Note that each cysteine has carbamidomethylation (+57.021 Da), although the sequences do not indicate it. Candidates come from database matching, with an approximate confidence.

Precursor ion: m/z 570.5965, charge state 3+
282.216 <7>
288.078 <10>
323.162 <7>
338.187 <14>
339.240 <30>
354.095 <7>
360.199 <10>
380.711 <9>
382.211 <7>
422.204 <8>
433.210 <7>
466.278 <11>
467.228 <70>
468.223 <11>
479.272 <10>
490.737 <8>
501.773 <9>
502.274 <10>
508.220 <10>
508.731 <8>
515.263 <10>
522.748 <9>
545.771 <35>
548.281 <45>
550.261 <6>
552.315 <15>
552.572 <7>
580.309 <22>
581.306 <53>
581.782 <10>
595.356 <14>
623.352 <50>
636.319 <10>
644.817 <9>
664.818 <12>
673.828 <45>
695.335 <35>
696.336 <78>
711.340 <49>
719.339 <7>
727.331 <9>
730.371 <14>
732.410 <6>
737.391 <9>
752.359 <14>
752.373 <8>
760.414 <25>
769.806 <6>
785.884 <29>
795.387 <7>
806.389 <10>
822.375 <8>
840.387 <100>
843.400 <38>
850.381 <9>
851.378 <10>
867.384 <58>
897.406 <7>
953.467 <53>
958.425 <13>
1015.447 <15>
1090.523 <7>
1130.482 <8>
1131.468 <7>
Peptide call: QINE(-h2o)IDGDFDDYRK (prob. 0.50) / QINEID(-h2o)GDFDDYRK (prob. 0.35) / something unlisted (prob. 0.15)
The site of the modification is ambiguous.
Annotated peaks (top candidate):
m/z 422.204: y_6++
m/z 466.278: y_3
m/z 467.228: b_4
m/z 552.315: a_5
m/z 580.309: b_5
m/z 581.306: y_4
m/z 695.335: b_6
m/z 696.336: y_5
m/z 752.359: b_7
m/z 843.400: y_6
m/z 867.384: b_8
m/z 958.425: y_7
m/z 1015.447: y_8
m/z 1130.482: y_9

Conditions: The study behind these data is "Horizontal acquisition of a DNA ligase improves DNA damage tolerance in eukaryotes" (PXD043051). Sample from Adineta vaga. Sample details: material: whole animal soluble protein extract. Peptides were produced with trypsin as the protease. Spectra were acquired on timsTOF Pro.